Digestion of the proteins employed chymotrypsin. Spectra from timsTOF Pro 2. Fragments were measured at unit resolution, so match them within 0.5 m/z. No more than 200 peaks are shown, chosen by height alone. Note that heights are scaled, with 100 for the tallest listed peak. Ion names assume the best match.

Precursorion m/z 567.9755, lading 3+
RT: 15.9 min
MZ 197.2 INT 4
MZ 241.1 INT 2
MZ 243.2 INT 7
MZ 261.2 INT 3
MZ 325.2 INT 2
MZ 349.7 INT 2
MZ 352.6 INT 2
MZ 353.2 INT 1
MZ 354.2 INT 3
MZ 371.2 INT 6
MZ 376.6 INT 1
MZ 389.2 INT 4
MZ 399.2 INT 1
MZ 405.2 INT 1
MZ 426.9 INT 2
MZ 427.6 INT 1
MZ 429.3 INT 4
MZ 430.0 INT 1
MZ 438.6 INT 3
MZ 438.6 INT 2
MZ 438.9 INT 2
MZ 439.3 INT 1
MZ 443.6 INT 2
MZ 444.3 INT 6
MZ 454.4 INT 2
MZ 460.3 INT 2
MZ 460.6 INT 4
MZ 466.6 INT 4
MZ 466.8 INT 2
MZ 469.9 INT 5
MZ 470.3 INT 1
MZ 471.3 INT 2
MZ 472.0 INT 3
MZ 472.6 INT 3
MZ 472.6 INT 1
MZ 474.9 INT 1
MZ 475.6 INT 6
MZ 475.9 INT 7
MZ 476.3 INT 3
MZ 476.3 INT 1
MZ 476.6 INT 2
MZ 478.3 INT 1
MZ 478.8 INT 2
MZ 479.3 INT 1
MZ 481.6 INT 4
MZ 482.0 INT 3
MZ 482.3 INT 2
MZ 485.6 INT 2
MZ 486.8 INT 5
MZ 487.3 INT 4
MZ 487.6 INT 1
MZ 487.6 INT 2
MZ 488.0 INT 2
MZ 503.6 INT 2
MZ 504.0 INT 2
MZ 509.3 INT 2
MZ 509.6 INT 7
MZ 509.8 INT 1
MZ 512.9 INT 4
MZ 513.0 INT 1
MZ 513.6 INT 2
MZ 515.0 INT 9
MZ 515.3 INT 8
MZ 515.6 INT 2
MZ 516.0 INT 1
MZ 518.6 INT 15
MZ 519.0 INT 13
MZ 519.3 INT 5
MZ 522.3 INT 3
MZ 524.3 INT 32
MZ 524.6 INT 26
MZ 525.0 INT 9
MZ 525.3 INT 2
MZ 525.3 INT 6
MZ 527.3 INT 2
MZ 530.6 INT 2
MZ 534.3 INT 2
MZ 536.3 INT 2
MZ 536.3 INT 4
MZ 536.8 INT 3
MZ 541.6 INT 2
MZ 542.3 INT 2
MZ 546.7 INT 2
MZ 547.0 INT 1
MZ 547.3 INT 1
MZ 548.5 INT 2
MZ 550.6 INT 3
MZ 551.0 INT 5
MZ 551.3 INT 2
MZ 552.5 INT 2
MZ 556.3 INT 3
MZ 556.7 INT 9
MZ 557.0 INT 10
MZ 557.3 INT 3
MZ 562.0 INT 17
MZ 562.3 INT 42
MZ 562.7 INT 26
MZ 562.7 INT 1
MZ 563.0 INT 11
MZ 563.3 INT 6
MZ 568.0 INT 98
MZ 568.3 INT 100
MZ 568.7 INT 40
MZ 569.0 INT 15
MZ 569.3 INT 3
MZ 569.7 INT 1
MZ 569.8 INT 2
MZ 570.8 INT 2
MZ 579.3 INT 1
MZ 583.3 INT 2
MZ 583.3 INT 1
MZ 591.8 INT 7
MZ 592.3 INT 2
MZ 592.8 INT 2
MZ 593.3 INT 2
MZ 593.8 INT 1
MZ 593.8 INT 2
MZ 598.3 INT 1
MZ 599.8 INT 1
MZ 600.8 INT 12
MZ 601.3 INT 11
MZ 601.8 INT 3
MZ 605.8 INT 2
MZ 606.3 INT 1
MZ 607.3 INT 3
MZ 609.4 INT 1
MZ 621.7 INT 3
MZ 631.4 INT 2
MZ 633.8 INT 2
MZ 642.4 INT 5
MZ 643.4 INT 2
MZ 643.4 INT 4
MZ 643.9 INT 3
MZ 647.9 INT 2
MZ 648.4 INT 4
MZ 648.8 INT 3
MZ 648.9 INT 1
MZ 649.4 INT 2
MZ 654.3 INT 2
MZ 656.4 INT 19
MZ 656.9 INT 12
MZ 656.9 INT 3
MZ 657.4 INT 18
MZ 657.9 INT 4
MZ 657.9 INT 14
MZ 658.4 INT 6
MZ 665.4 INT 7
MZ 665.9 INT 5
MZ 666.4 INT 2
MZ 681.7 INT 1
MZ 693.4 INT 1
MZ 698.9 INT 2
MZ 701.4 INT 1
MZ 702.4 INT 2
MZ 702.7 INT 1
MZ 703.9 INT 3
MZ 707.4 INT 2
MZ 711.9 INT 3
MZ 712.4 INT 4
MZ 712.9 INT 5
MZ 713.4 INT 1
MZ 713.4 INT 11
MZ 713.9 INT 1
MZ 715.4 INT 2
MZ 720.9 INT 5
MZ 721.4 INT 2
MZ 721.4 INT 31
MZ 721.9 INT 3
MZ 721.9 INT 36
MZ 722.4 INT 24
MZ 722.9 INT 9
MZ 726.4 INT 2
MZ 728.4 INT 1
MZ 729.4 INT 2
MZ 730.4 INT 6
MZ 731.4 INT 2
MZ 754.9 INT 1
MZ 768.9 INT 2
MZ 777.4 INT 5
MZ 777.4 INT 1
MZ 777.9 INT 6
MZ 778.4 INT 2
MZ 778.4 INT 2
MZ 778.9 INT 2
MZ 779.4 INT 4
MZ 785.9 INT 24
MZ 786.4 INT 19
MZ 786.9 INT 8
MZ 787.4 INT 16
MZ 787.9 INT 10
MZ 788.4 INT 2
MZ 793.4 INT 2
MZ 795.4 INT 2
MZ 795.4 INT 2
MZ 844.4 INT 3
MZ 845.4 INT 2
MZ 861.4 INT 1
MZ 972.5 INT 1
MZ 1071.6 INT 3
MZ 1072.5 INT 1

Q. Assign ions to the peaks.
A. y2 261.2, y3 389.2, y5 631.4, b2 243.2, b5 601.3, b6 715.4, b7 844.4, b8 972.5, b8 2+ 486.8, b9 1071.6, b9 2+ 536.3, b10 2+ 600.8, b12 2+ 721.4, b13 2+ 785.9, b13 3+ 524.3, y3-H2O 371.2, precursor-H2O 3+ 562.3, b7 M+1 845.4, b9 M+1 1072.5

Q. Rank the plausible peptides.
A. KNTRTNEKVELQEL
Assignment confidence: high

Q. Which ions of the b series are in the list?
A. b2, b5, b6, b7, b8, b9, b10, b12 and b13.

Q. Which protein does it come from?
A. Vimentin (VIM, P08670), residues 97 to 110.

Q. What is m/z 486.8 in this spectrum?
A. It is b8 2+ at m/z 486.8: the first 8 residues (KNTRTNEK), charge 2+.

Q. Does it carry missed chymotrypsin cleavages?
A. 1, C-terminal to L11.